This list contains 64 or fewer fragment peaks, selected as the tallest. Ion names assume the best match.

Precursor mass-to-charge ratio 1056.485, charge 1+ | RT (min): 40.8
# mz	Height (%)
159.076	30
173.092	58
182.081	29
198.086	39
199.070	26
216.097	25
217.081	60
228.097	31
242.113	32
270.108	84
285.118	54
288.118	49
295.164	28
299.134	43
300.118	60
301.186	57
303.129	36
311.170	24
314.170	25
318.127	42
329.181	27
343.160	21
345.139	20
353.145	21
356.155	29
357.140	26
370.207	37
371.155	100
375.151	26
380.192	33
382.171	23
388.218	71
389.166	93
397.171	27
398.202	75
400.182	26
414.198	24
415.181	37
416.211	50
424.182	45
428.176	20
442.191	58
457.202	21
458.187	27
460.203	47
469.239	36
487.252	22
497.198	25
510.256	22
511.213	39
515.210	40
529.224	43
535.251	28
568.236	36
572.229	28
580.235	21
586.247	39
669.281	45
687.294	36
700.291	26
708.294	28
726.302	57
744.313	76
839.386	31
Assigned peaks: 173.09: b2 | 182.08: y1 | 198.09: internal ASG-H2O | 216.10: internal ASG | 288.12: b3 | 295.16: y2 | 300.12: internal TDT-H2O | 303.13: internal SGTG | 318.13: internal TDT | 329.18: internal GTGL | 375.15: internal DTAS | 389.17: b4 | 442.19: b5-H2O | 460.20: b5 | 510.26: y5 | 529.22: b6-H2O | 586.25: b7-H2O | 687.29: b8-H2O | 744.31: b9-H2O
Candidate peptides: {"ATDTASGTGLY": "99%"}
Backbone bonds with an ion: 7 of 10
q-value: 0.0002
Taxon: Homo sapiens
Precursor neutral mass: 1055.478 Da
Order not fixed by the main ion series: A1-T2, G7-G9

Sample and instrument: Source species: Homo sapiens. Sample details: strain: C8166; material: T cell line cells; treatment: HIV-1 IIIB infection; extract: HLA class I-bound peptides (W6/32 immunoprecipitation). Protease: none. Acquired on Orbitrap Fusion Lumos.